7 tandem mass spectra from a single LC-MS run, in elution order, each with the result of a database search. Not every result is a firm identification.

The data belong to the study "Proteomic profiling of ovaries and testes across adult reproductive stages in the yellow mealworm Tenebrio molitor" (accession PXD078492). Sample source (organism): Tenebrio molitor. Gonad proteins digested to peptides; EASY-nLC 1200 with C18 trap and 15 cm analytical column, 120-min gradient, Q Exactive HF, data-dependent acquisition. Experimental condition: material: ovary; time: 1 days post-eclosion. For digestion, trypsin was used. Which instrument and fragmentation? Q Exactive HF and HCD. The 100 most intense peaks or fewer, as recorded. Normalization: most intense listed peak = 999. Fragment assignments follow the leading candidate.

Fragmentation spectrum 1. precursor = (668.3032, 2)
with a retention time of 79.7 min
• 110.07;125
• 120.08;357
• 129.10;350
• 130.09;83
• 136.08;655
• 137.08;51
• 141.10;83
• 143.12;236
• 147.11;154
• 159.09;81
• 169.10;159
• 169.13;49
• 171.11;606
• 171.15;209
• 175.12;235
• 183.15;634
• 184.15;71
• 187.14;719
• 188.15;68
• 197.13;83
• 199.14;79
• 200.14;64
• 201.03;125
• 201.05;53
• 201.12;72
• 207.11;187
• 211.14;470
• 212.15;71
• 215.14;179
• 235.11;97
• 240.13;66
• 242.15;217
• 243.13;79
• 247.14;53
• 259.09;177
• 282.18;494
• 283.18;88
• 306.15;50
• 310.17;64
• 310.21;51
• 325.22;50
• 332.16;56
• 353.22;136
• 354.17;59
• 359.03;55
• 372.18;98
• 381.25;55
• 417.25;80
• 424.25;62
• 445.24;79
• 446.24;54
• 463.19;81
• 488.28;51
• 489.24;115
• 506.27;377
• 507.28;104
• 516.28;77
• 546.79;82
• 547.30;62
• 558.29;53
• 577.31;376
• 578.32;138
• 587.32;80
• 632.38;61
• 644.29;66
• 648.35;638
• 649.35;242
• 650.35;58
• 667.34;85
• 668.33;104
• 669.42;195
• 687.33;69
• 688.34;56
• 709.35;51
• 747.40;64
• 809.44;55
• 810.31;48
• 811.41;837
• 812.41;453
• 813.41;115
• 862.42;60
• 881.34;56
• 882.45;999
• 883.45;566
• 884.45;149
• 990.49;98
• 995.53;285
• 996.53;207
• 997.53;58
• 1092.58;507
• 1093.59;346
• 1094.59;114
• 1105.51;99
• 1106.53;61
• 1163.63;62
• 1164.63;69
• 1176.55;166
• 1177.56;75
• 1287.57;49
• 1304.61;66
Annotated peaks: y1 at 147.11, y2 at 310.17, y4 at 558.29, y5 at 687.33, b2 at 235.11, b4 at 463.19, y1-H2O at 129.10, y1-NH3 at 130.09, a2 at 207.11, F immonium at 120.08, Y immonium at 136.08, W immonium at 159.09, Y immonium+i at 137.08, y5+i at 688.34
Leading candidate: YANNWETFYK (0.80)
Precursor neutral mass: 1334.592 Da

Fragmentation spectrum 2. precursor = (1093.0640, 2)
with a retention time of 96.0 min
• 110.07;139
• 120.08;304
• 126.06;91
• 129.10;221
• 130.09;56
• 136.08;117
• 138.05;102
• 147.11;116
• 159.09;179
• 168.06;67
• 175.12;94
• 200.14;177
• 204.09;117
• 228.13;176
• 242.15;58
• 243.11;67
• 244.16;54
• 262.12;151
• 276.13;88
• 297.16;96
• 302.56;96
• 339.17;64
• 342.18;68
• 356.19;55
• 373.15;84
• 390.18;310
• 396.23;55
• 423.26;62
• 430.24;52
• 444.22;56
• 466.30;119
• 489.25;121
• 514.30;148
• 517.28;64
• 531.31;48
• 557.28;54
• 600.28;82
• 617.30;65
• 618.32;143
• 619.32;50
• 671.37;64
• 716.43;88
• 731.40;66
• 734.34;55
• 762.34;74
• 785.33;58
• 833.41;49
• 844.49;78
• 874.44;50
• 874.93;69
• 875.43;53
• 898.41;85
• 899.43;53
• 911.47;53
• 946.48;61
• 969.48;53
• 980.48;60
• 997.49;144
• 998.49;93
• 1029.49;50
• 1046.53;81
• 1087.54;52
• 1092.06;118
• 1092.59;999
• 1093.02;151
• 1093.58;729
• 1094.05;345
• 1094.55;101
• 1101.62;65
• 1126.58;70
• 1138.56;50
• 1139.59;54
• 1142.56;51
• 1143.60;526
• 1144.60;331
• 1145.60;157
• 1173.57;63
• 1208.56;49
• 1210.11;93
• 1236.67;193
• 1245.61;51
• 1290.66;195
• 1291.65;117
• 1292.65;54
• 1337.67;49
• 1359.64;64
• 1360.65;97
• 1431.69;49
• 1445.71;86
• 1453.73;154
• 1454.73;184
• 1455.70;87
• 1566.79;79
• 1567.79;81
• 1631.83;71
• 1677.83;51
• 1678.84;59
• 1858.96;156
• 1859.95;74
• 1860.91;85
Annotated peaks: y1 at 147.11, y6 at 716.43, y10 at 1046.53, y11 at 1143.60, y12 at 1290.66, y13 at 1453.73, y14 at 1566.79, b2 at 262.12, b3 at 390.18, b4 at 489.25, b5 at 617.30, b17^2 at 969.48, y1-H2O at 129.10, y1-NH3 at 130.09, y11-NH3 at 1126.58, y15-NH3 at 1677.83, b3-NH3 at 373.15, b5-NH3 at 600.28, prec^2 at 1092.06, internal NQV at 342.18, internal QVQ at 356.19, F immonium at 120.08, Y immonium at 136.08, y11+i at 1144.60, y11+2i at 1145.60, y12+i at 1291.65, y12+2i at 1292.65, y13+i at 1454.73, y14+i at 1567.79, y15-NH3+i at 1678.84
Leading candidate: FNQVQIYFPGASDKNDIVK at M+2 (0.99)
PTMs: none | Cleavages seen: 11 of 18 | Precursor neutral mass: 2184.113 Da (M+2 peak) | Order taken from the database: F1-N2, G10-D13, K14-I17

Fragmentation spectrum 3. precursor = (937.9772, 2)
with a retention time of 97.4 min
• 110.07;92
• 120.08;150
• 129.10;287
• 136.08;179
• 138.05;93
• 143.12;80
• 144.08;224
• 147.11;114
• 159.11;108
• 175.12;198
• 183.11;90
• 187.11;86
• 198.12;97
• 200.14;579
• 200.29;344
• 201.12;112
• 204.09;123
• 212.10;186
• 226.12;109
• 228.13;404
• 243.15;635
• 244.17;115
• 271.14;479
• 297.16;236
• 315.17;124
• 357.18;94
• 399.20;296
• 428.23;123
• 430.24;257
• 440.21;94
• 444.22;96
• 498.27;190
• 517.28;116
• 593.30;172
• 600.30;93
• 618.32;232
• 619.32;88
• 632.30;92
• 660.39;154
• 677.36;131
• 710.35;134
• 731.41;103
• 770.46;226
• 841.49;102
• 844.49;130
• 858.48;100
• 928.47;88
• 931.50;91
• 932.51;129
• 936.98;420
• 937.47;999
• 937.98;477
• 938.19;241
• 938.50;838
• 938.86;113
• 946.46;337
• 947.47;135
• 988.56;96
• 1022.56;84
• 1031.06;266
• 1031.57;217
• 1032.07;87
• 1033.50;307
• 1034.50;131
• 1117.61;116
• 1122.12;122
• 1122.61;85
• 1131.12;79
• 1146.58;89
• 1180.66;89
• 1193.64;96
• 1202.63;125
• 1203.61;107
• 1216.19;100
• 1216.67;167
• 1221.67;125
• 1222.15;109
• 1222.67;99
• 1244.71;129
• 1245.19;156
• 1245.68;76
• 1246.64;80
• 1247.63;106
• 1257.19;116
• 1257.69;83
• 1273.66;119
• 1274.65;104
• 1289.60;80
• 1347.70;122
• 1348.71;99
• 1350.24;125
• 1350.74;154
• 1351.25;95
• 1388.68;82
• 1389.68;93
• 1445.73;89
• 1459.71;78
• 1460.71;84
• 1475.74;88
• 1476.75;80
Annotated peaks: y1 at 175.12, y7 at 770.46, y8 at 841.49, y9 at 988.56, y10 at 1117.61, y11 at 1246.64, y12 at 1347.70, y13 at 1475.74, a2 at 143.12, a3 at 244.17, prec^2 at 937.98, F immonium at 120.08, y11+i at 1247.63, y12+i at 1348.71, y13+i at 1476.75
Leading candidate: GLTQQTEEFAPLQIGSR (0.85)
PTMs: none | Cleavages seen: 8 of 16 | Precursor neutral mass: 1873.940 Da | Order taken from the database: G1-Q4, P11-S16

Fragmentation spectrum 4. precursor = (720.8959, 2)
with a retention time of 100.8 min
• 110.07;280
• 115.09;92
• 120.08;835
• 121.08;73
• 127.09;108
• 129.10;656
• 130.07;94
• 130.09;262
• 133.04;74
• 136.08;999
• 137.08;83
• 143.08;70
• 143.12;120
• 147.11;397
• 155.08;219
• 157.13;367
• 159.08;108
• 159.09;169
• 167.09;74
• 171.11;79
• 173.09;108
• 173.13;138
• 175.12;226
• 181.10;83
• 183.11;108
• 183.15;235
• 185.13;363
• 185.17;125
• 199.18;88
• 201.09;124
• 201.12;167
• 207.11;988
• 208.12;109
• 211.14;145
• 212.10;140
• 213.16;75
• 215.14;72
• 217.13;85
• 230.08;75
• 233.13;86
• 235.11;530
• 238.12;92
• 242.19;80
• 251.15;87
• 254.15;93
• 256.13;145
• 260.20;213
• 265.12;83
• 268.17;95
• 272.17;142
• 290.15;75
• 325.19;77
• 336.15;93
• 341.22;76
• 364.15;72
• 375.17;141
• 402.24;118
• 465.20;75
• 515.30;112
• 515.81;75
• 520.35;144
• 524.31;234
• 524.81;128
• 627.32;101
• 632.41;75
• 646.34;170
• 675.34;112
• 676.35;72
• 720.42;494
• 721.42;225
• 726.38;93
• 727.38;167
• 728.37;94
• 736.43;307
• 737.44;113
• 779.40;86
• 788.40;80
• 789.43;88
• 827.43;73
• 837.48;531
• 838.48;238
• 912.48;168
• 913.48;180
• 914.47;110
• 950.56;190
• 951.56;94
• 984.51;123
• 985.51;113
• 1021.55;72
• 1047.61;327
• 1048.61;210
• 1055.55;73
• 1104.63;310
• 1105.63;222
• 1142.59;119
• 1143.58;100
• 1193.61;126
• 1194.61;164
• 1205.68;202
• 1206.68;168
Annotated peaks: y1 at 147.11, y2 at 260.20, y4 at 520.35, y6 at 736.43, y7 at 837.48, y8 at 950.56, y9 at 1047.61, y9^2 at 524.31, y10 at 1104.63, y11 at 1205.68, b2 at 235.11, b3 at 336.15, y1-H2O at 129.10, y1-NH3 at 130.09, y2-H2O at 242.19, y9-H2O^2 at 515.30, b4-H2O at 375.17, a2 at 207.11, internal GP-CO at 127.09, internal GP at 155.08, internal TG at 159.08, internal PL-CO at 183.15, internal PL at 211.14, internal LT at 215.14, internal TGP-H2O at 238.12, internal TGP at 256.13, internal YT at 265.12, internal GPL at 268.17, internal SEF at 364.15, internal TSEF at 465.20, F immonium at 120.08, Y immonium at 136.08, F immonium+i at 121.08, Y immonium+i at 137.08, a2+i at 208.12, y9-H2O^2+i at 515.81, y9^2+i at 524.81, y7+i at 838.48, y8+i at 951.56, y9+i at 1048.61, y10+i at 1105.63, y11+i at 1206.68
Leading candidate: AYTGPLTSEFILK at M+1 (0.99)
PTMs: none | Cleavages seen: 9 of 12 | Precursor neutral mass: 1439.777 Da (M+1 peak) | Order taken from the database: A1-Y2, S8-E9, F10-I11

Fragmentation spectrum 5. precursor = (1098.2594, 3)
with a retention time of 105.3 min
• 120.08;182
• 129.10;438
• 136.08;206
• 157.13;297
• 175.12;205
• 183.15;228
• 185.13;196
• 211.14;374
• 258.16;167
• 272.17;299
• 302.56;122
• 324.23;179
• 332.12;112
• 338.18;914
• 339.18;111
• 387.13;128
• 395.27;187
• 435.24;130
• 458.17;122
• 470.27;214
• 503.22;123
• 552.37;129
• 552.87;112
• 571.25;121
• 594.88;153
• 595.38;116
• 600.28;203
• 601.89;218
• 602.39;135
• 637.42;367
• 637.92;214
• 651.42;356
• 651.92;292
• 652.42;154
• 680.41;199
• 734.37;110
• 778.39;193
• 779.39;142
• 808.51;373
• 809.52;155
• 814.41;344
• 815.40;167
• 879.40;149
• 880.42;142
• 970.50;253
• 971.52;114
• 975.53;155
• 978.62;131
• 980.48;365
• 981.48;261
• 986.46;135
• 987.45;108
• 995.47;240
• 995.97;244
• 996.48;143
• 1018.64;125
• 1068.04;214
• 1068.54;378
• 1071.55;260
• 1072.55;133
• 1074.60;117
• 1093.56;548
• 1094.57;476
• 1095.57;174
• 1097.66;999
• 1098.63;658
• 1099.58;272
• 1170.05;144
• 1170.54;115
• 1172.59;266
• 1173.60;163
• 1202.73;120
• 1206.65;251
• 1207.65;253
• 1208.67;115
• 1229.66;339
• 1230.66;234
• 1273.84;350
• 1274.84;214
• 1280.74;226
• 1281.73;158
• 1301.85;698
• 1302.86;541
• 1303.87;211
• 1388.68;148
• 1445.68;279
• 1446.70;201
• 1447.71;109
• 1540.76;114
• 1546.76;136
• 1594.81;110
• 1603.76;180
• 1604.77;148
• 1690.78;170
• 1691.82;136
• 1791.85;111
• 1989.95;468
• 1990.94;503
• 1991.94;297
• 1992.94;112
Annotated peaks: y1 at 175.12, y2 at 338.18, y4 at 600.28, y6 at 814.41, y8 at 970.50, y9 at 1071.55, y10 at 1172.59, y12 at 1388.68, y13 at 1445.68, y14 at 1546.76, y15 at 1603.76, y16 at 1690.78, y17 at 1791.85, y19 at 1989.95, y19^2 at 995.47, b2 at 185.13, b4 at 470.27, b6 at 680.41, b7 at 808.51, b9 at 1018.64, b11^2 at 601.89, b12 at 1301.85, b12^2 at 651.42, y19-H2O^2 at 986.46, a2 at 157.13, a12 at 1273.84, internal PL-CO at 183.15, internal PL at 211.14, internal PLI at 324.23, internal PLIA at 395.27, F immonium at 120.08, Y immonium at 136.08, y2+i at 339.18, b11^2+i at 602.39, b12^2+i at 651.92, b12^2+2i at 652.42, b7+i at 809.52, y19^2+i at 995.97, y19^2+2i at 996.48, y9+i at 1072.55, y10+i at 1173.60, a12+i at 1274.84, b12+i at 1302.86, y13+i at 1446.70, y13+2i at 1447.71, y15+i at 1604.77, y19+i at 1990.94, y19+2i at 1991.94, y19+3i at 1992.94
Leading candidate: AIERPLKPLIAVPTTSGTGSETTGVTIFDYR at M+2 (0.99)
PTMs: none | Cleavages seen: 20 of 30 | Precursor neutral mass: 3291.756 Da (M+2 peak) | Order taken from the database: A1-I2, E3-R4, P5-L6, P8-L9, I10-A11, P13-T14, S20-E21, G24-V25, T26-I27, F28-D29

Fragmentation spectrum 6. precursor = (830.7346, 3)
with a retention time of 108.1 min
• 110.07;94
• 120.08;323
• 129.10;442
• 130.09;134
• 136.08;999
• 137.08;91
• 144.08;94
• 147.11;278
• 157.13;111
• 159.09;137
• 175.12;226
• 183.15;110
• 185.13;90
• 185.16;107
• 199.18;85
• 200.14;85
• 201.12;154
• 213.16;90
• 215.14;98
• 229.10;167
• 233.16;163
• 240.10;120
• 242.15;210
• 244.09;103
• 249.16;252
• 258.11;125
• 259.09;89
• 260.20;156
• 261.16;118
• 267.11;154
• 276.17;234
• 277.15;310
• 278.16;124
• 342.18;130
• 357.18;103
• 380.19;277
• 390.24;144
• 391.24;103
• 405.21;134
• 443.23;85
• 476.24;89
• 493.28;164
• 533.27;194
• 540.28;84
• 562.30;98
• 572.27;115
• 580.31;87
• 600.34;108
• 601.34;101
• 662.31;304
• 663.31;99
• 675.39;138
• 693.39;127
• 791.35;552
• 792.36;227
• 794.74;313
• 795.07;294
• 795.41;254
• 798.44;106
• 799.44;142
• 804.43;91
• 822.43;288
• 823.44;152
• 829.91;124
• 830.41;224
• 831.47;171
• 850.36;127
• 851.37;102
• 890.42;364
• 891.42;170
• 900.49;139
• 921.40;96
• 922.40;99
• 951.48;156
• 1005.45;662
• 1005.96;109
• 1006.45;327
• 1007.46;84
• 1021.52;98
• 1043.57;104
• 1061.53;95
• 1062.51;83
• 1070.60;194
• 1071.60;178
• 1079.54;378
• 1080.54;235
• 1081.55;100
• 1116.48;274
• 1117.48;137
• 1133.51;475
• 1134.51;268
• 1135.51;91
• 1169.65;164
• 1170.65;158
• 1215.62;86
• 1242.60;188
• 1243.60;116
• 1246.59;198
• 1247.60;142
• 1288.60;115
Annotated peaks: y1 at 175.12, y2 at 276.17, y3 at 405.21, y4 at 533.27, y5 at 662.31, y6 at 791.35, y7 at 890.42, y8 at 1005.45, y9 at 1133.51, y10 at 1246.59, b2 at 267.11, b3 at 380.19, b4 at 493.28, b5 at 580.31, b6 at 693.39, b7 at 822.43, b8 at 951.48, b9 at 1079.54, b9^2 at 540.28, b10 at 1242.60, y9-NH3 at 1116.48, b5-H2O at 562.30, b6-H2O at 675.39, b7-H2O at 804.43, b9-H2O at 1061.53, b9-NH3 at 1062.51, internal IS at 201.12, internal EQ-H2O at 240.10, internal LQ at 242.15, internal QD at 244.09, internal YL-CO at 249.16, internal EQ at 258.11, internal EE at 259.09, internal YL at 277.15, internal LQD at 357.18, H immonium at 110.07, Y immonium at 136.08, Y immonium+i at 137.08, internal YL+i at 278.16, y5+i at 663.31, y6+i at 792.36, b7+i at 823.44, y7+i at 891.42, y8+i at 1006.45, y8+2i at 1007.46, b9+i at 1080.54, b9+2i at 1081.55, y9-NH3+i at 1117.48, y9+i at 1134.51, y9+2i at 1135.51, b10+i at 1243.60, y10+i at 1247.60
Leading candidate: EHLISLEEQYLQDVEEQETR at M+2 (0.99)
PTMs: none | Cleavages seen: 18 of 19 | Precursor neutral mass: 2489.182 Da (M+2 peak) | Order taken from the database: E1-H2

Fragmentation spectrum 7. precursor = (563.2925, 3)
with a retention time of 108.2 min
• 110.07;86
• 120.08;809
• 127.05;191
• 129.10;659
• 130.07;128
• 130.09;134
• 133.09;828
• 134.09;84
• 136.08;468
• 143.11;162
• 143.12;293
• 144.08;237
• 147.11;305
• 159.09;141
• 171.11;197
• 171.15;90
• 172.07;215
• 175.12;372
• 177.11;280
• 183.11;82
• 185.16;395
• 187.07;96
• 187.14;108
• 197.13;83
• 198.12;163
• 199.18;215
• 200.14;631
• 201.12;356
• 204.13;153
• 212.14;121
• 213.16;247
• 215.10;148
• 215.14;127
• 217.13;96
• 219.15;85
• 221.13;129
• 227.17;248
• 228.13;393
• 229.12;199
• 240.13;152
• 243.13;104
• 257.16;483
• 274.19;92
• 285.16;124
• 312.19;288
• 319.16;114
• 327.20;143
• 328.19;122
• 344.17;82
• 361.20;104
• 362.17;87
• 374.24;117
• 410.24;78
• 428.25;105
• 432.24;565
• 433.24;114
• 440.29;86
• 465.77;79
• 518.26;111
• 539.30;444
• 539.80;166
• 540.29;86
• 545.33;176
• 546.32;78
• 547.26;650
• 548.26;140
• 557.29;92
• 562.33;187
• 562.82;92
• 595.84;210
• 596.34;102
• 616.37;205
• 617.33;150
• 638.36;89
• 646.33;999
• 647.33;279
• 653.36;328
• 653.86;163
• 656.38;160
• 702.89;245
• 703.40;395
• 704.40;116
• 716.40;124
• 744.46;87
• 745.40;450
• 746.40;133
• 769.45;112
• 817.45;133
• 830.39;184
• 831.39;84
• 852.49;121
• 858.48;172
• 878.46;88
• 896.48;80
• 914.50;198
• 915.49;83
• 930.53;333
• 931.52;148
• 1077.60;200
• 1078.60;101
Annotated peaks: y1 at 175.12, y2 at 361.20, y3 at 432.24, y4 at 547.26, y5 at 646.33, y6 at 745.40, y7 at 858.48, b2 at 228.13, b3 at 327.20, b4 at 428.25, b5 at 557.29, b8 at 830.39, y2-NH3 at 344.17, b4-H2O at 410.24, a2 at 200.14, W immonium at 159.09, y3+i at 433.24, y4+i at 548.26, y5+i at 647.33, y6+i at 746.40
Leading candidate: [Carbamidomethyl]-GLVTESGELVVDAWR (0.70)
Precursor neutral mass: 1686.856 Da